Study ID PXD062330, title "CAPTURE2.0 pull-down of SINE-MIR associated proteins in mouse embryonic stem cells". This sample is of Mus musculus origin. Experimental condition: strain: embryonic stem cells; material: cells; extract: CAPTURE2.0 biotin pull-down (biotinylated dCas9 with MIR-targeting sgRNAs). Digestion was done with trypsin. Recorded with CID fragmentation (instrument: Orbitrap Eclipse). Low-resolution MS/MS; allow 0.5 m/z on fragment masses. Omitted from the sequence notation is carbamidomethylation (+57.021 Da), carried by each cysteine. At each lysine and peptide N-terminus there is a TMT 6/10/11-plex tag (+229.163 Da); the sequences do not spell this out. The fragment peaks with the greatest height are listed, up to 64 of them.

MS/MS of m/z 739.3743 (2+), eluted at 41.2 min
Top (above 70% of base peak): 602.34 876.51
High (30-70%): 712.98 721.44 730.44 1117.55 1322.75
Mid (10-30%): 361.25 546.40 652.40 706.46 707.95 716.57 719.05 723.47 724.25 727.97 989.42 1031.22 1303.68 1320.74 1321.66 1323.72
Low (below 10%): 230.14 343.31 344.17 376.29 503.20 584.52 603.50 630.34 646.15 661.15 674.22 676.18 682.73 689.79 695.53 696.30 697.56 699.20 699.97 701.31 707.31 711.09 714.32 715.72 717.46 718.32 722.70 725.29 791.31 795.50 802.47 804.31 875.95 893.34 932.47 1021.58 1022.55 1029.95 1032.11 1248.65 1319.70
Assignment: MGQQSDIQWR - 0.99
Modifications: only the fixed ones; Molecular formula: C60[13C]4H101N18[15N]O19S; Calculated monoisotopic mass: 1476.7346 Da; Precursor error: -0.4 ppm; Backbone bonds with an ion: 6 of 9; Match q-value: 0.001; From protein: E3 SUMO-protein ligase RanBP2 (Ranbp2, Q9ERU9); Organism: Mus musculus; Order not shown by the fragments: G2-Q3, S5-D6, Q8-W9
Assigned peaks:
y2-18: 343.31
y2-17: 344.17
y2 or b1: 361.25
b3: 546.40
y4-18: 584.52
y4: 602.34
y4 iso1: 603.50
p-18^2: 730.44
y6: 804.31
b6: 876.51
y7: 932.47
b7: 989.42
y9: 1117.55
b9: 1303.68